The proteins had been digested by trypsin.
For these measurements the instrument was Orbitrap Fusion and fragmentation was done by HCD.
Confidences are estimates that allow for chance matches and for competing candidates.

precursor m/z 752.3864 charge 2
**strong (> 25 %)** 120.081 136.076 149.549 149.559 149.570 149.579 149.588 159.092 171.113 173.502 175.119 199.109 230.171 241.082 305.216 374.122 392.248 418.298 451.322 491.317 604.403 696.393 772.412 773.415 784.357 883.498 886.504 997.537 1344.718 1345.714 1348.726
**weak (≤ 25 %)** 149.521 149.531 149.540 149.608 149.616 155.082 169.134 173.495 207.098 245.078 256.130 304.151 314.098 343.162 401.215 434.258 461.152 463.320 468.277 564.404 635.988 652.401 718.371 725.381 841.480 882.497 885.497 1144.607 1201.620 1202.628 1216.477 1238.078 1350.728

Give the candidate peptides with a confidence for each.
[TMTpro]-SVLYDNFGPTS - near certain

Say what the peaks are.
120.081 Imm-F; 136.076 Imm-Y; 207.098 y2; 304.151 y3; 305.216 cleaved tag; 343.162 y4-H2O; 392.248 b1; 463.320 a2; 491.317 b2; 604.403 b3; 882.497 b5

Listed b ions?
b1, b2, b3 and b5.

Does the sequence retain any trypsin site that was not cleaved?
None.

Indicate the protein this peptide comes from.
tRNA pseudouridine synthase-like 1 (Pusl1, A2ADA5), residues 281 to 291.